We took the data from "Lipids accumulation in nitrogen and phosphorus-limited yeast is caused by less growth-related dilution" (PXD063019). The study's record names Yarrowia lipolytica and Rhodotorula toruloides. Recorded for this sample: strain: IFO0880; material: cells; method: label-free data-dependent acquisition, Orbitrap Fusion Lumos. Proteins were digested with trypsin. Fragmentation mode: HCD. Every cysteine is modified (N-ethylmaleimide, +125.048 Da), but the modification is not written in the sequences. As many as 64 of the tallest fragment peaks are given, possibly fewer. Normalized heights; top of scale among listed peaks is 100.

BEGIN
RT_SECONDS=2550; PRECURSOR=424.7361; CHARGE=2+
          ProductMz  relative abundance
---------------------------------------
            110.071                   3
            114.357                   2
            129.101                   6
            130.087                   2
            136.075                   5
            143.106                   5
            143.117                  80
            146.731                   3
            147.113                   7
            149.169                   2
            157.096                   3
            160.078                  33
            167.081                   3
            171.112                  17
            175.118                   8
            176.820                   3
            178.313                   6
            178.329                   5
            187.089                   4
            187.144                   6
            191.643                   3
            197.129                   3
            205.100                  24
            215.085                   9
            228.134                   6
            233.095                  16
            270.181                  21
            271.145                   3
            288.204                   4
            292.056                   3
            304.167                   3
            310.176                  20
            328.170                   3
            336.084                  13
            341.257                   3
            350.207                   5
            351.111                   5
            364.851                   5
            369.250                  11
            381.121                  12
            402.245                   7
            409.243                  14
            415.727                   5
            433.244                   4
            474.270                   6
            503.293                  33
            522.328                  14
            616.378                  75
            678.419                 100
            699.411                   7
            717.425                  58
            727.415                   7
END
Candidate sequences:
  MTLTNLR | high
  MTLNTLR | very low
Molecular formula: C35H65N11O11S | Calculated mass: 847.4586 Da | Cleavages seen: 6 of 6 | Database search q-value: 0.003 | Precursor neutral mass: 847.458 Da
Annotated peaks for the first candidate:
y1	175.12
a2	205.10
b2-H2O	215.09
b2	233.10
y2	288.20
b3-H2O	328.17
y6-H2O++	350.21
y3	402.25
parent-H2O++	415.73
y4	503.29
y5	616.38
y6-H2O	699.41
y6	717.43